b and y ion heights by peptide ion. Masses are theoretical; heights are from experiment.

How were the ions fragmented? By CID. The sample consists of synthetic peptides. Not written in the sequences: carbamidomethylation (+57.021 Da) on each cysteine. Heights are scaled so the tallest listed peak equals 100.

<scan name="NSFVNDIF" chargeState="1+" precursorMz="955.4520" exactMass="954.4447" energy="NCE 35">
<mz_array>349.151 448.219 508.240 562.262 607.309 677.289 754.377 790.373</mz_array>
<intensity_array>5 8 4 4 5 23 6 100</intensity_array>
<annotation>"b3" "b4" "y4" "b5" "y5" "b6" "y6" "b7"</annotation>
</scan>

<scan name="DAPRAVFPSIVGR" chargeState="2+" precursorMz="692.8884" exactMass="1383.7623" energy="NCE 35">
<mz_array>440.225 551.330 599.856 610.331 628.378 635.375 757.399 775.446 874.515 945.552 1054.568 1210.658</mz_array>
<intensity_array>1 2 10 1 4 100 2 4 2 5 1 1</intensity_array>
<annotation>"b4" "y10++" "y11++" "b6" "y6" "y12++" "b7" "y7" "y8" "y9" "b10" "b12"</annotation>
</scan>

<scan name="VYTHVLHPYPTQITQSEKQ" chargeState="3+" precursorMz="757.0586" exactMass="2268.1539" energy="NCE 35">
<mz_array>275.171 300.661 310.156 360.680 364.187 404.214 425.732 474.259 491.246 501.246 555.790 580.301 600.314 604.317 619.305 654.840 661.833 710.359 713.398 718.870 720.352 775.412 778.889 825.936 833.436 835.431 850.457 884.965 889.965 933.481 953.495 961.495 998.002 1004.018 1062.543 1085.550 1110.573 1159.595 1322.659 1419.711 1549.816</mz_array>
<intensity_array>5 3 2 3 2 2 8 10 12 7 42 68 24 36 8 5 3 90 20 37 41 32 12 29 47 22 68 37 29 12 56 19 83 7 98 3 42 100 3 8 2</intensity_array>
<annotation>"y2" "b5++" "y5++" "y6++" "b3" "y3" "b7++" "b8++" "y4" "b4" "b9++" "y10++" "b5" "b10++" "y5" "b11++" "y11++" "y12++" "b6" "b12++" "y6" "b13++" "y13++" "b14++" "y7" "y14++" "b7" "y15++" "b15++" "b16++" "y16++" "y8" "b17++" "y17++" "y9" "y18++" "b9" "y10" "y11" "y12" "b13"</annotation>
</scan>

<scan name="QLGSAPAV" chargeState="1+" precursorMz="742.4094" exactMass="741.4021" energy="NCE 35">
<mz_array>242.150 286.176 299.171 357.213 386.203 444.245 457.241 501.267 554.293 614.351 625.330</mz_array>
<intensity_array>2 82 2 10 5 3 100 11 5 3 30</intensity_array>
<annotation>"b2" "y3" "b3" "y4" "b4" "y5" "b5" "y6" "b6" "y7" "b7"</annotation>
</scan>